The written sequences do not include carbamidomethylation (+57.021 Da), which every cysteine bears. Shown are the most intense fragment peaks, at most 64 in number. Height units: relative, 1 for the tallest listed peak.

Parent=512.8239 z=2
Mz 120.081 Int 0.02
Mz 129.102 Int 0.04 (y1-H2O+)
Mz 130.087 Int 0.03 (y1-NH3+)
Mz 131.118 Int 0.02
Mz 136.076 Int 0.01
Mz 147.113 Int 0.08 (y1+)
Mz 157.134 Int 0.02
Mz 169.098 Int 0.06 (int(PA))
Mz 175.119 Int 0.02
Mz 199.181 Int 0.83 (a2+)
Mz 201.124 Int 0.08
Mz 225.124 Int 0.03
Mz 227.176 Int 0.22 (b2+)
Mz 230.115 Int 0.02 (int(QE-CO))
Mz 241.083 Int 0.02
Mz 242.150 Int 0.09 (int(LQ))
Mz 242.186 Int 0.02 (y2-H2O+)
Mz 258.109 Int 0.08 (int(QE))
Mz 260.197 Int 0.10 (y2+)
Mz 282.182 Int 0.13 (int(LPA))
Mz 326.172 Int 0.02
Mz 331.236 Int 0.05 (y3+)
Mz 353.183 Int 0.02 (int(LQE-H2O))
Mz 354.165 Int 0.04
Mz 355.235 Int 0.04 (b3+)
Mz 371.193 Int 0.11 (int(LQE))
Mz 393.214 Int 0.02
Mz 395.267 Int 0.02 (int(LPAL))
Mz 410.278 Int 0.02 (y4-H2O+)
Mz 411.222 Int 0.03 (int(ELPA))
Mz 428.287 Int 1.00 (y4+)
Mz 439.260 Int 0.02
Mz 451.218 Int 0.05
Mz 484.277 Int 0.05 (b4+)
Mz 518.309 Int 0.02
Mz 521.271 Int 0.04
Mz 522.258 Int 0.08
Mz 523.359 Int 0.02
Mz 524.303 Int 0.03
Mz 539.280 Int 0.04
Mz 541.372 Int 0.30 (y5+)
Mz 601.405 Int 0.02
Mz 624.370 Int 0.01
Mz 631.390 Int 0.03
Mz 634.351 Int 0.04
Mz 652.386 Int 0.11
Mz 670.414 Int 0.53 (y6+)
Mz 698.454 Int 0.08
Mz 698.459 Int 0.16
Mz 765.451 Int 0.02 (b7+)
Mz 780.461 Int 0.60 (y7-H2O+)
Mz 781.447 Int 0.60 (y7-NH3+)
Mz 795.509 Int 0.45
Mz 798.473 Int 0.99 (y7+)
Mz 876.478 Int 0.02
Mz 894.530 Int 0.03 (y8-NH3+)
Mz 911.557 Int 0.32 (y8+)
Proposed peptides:
1) LLQELPALK [0.99]
Calculated monoisotopic mass: 1023.6328 Da
Precursor error: +0.4 ppm
Intensity explained: 81%
From protein: E3 UFM1-protein ligase 1 homolog (LOC113497894, A0A7E5VYR9)
Organism: Trichoplusia ni

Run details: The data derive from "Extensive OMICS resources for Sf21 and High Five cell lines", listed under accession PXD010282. Organisms in this study: Spodoptera frugiperda and Trichoplusia ni. Sample conditions: strain: High Five; material: cells; extract: tryptic peptides, high pH reversed-phase prefractionated; method: MaxQuant Andromeda peak list, HCD FTMS. The peptides result from digestion with trypsin. Fragment peaks have been charge-reduced to 1+ wherever their charge could be determined.